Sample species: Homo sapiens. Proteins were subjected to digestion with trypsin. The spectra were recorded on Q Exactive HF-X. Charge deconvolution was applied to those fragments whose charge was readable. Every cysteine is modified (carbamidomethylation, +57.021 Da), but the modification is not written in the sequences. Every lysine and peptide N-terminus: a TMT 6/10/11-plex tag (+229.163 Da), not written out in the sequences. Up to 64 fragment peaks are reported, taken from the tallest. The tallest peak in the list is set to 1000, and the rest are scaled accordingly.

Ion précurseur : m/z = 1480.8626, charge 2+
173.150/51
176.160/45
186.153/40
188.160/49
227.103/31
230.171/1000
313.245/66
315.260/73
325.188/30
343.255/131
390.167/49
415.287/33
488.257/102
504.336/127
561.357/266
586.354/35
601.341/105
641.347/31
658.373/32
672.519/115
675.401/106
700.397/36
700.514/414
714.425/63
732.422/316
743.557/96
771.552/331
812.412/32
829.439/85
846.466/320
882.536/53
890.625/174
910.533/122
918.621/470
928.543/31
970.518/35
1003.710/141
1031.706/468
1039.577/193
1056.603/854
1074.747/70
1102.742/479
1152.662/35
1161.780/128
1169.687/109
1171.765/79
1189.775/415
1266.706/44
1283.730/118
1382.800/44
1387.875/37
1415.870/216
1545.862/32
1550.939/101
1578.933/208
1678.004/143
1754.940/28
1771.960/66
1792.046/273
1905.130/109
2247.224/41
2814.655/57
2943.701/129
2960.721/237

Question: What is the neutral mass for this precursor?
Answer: 2959.711 Da, found by subtracting 1.00728 from the m/z and multiplying the difference by 2.

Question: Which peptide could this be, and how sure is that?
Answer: {"LKAFLASPEYVNLPINGNGKQ": "99%"}

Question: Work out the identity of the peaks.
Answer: 227.103 internal-PE, 230.171 intact tag, 315.260 a1, 325.188 internal-NLP, 343.255 b1, 390.167 internal-PEY, 415.287 internal-GK, 504.336 y2, 561.357 y3, 586.354 internal-GNGK, 658.373 y4-NH3, 672.519 a2, 675.401 y4, 700.514 b2, 732.422 y5, 743.557 a3, 771.552 b3, 829.439 y6-NH3, 846.466 y6, 890.625 a4, 918.621 b4, 1003.710 a5, 1031.706 b5, 1039.577 y8-NH3, 1056.603 y8, 1074.747 a6, 1102.742 b6, 1152.662 y9-NH3, 1161.780 a7, 1169.687 y9, 1171.765 b7-H2O, 1189.775 b7, 1266.706 y10-NH3, 1283.730 y10, 1382.800 y11, 1387.875 a9, 1415.870 b9, 1545.862 y12, 1550.939 a10, 1578.933 b10, 1678.004 b11, 1754.940 y14-NH3, 1771.960 y14, 1792.046 b12, 1905.130 b13, 2814.655 b20, 2960.721 precursor

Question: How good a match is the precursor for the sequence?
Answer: The m/z should be 1480.8625 in theory, so the error is +0.1 ppm.

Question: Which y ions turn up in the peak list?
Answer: y2, y3, y4, y5, y6, y8, y9, y10, y11, y12 and y14.

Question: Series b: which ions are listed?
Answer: b1, b2, b3, b4, b5, b6, b7, b9, b10, b11, b12, b13 and b20.

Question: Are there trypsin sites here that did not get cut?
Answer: Total missed: 2 (after K2 and K20).